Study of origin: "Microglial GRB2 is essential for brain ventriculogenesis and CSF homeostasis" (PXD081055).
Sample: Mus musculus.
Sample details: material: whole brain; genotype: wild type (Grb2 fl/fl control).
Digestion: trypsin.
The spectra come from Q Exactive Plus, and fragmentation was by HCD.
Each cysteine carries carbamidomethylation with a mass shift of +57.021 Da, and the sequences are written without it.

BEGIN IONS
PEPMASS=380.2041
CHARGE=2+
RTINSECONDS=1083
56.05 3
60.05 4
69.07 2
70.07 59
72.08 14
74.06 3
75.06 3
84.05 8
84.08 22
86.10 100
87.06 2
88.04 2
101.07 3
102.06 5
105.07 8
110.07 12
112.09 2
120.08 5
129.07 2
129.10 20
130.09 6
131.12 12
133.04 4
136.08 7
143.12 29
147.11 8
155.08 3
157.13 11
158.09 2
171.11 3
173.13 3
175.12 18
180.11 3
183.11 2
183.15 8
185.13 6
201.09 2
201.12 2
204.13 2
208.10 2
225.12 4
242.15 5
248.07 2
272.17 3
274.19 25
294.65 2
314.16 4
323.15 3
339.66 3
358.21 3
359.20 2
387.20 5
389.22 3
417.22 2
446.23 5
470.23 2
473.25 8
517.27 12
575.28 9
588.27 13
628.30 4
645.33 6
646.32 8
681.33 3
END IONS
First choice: LAEAAER 0.55; LAEAEAR 0.30; LASSEPR 0.05
Precursor neutral mass: 758.394 Da
Assignments under the best match:
imm. E-H2O	84.05
imm. L/I	86.10
imm. E	102.06
imm. R-NH3	112.09
a2	157.13
y1-NH3	158.09
y1	175.12
b2	185.13
b3	314.16
y4	446.23
y5	575.28
y6-H2O	628.30
y6	646.32